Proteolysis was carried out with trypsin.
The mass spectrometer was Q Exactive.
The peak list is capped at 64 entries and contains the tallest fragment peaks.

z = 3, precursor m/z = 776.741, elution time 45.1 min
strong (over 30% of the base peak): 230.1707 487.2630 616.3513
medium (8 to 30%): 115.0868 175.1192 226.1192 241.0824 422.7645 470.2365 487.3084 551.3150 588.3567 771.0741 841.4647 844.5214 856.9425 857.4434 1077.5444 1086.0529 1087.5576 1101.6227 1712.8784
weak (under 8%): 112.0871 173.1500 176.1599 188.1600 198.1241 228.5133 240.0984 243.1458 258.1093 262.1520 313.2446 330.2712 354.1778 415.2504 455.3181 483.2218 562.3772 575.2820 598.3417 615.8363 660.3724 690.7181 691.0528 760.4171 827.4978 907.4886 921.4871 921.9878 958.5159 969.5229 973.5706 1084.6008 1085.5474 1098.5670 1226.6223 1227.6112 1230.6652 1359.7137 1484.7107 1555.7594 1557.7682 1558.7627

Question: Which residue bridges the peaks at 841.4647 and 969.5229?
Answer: The residue mass of glutamine (Q) is 128.0586, which matches the gap of 128.0582.

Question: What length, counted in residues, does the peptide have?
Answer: Its length is 15 residues.

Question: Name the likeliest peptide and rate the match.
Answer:
1. [Acetyl]-SEK[TMT6plex]PQQEEQEK[TMT6plex]PQSR (high)

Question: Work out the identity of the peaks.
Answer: 175.1192 y1, 262.1520 y2, 487.2630 y4, 844.5214 y5, 422.7645 y5^2, 973.5706 y6, 1101.6227 y7, 551.3150 y7^2, 1230.6652 y8, 615.8363 y8^2, 1359.7137 y9, 1712.8784 y12, 856.9425 y12^2, 690.7181 y13^3, 616.3513 b3, 841.4647 b5, 969.5229 b6, 1098.5670 b7, 1227.6112 b8, 1484.7107 b10, 921.4871 b11^2, 470.2365 y4-NH3, 827.4978 y5-NH3, 1084.6008 y7-NH3, 241.0824 b2-H2O, 598.3417 b3-H2O, 588.3567 a3, 771.0741 parent-NH3^3, 198.1241 int(PQ-CO), 226.1192 int(PQ), 240.0984 int(QE-H2O), 258.1093 int(QE), 354.1778 int(PQQ), 455.3181 int(K[TMT6plex]P), 483.2218 int(PQQE), 487.3084 int(EK[TMT6plex]), 112.0871 imm(R-NH3), 230.1707 whole tag, 691.0528 y13^3+i, 857.4434 y12^2+i, 921.9878 b11^2+i